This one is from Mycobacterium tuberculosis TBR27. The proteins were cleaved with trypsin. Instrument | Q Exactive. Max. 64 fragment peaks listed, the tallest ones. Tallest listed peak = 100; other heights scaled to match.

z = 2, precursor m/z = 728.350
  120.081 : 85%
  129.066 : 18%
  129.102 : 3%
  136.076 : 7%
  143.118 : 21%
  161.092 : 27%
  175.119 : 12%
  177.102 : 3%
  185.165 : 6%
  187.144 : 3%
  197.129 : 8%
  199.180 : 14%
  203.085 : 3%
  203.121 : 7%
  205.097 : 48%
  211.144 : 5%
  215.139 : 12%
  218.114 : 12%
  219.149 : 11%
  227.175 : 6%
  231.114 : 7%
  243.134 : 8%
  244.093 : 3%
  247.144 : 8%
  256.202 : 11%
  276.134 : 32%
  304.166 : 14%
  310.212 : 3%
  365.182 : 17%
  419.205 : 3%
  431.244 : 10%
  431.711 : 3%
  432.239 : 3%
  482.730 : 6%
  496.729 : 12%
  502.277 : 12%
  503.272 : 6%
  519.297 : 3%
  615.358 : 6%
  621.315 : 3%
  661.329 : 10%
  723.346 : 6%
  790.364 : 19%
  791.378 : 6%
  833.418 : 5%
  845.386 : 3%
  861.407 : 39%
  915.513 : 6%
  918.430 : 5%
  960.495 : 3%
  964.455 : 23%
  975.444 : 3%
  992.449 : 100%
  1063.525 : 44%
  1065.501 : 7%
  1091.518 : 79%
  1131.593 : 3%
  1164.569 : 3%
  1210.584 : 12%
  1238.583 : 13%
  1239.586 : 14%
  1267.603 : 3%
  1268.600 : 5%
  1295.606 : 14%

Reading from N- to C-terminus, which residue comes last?
Alanine, A.

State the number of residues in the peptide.
Number of residues: 13.

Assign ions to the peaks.
161.092 y2 | 218.114 y3 | 365.182 y4 | 419.205 b3 | 661.329 b5 | 790.364 b6 | 861.407 b7 | 992.449 b8 | 496.729 b8²⁺ | 1091.518 b9 | 1238.583 b10 | 1295.606 b11 | 833.418 a7 | 964.455 a8 | 1063.525 a9 | 1210.584 a10 | 1267.603 a11 | 129.066 GA internal | 177.102 FG-CO internal | 203.085 AM internal | 203.121 MV-CO internal | 205.097 FG internal | 215.139 IE-CO internal | 219.149 VF-CO internal | 231.114 MV internal | 243.134 IE internal | 247.144 VF internal | 276.134 FGA internal | 304.166 VFG internal | 120.081 imm F | 791.378 b6+i | 1239.586 b10+i

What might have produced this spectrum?
FDRIEEAMVFGAA
Confidence: almost certain

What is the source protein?
Monooxygenase (CAB90_00643, A0A2I7W3X8), residues 474 to 486 (not unique: other genes encoding it, 7).